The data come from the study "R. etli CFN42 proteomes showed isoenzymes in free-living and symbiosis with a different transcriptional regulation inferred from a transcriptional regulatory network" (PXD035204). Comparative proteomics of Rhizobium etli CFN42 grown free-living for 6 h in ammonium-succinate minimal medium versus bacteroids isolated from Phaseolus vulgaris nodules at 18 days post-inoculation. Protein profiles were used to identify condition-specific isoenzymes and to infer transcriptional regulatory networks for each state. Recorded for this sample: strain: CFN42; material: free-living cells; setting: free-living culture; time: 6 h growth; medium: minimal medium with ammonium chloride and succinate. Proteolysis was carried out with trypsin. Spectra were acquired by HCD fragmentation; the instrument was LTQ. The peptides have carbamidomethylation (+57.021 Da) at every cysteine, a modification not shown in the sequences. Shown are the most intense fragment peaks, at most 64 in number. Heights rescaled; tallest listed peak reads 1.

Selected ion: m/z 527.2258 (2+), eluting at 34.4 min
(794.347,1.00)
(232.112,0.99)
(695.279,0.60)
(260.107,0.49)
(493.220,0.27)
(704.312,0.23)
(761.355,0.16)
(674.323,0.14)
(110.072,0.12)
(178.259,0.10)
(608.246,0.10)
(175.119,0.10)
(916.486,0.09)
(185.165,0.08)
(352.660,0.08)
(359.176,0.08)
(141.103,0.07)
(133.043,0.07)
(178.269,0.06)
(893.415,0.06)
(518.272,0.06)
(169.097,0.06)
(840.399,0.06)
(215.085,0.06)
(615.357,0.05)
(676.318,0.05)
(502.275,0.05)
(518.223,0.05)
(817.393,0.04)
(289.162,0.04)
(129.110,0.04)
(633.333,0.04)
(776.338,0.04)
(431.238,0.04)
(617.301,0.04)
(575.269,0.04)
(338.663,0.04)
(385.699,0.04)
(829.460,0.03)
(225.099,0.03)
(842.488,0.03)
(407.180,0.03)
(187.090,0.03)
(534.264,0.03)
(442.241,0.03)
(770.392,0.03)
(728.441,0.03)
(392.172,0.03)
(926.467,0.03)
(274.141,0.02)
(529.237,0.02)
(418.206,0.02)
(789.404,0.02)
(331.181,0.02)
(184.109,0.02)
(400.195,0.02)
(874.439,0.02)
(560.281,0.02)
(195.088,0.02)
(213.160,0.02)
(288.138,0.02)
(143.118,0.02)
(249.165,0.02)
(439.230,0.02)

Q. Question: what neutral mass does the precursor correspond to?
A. Multiplying (m/z − 1.00728) by 2 gives a neutral mass of 1052.437 Da.

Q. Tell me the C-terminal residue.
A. R, that is, arginine.

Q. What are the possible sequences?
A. CVVSDTGCR - confident, 99%

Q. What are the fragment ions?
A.
a1	133.043
y1	175.119
a2	232.112
b2	260.107
a3	331.181
b3	359.176
y3	392.172
y4	493.220
precursor-H2O++	518.223
y5	608.246
y6	695.279
y7-H2O	776.338
y7	794.347
y8	893.415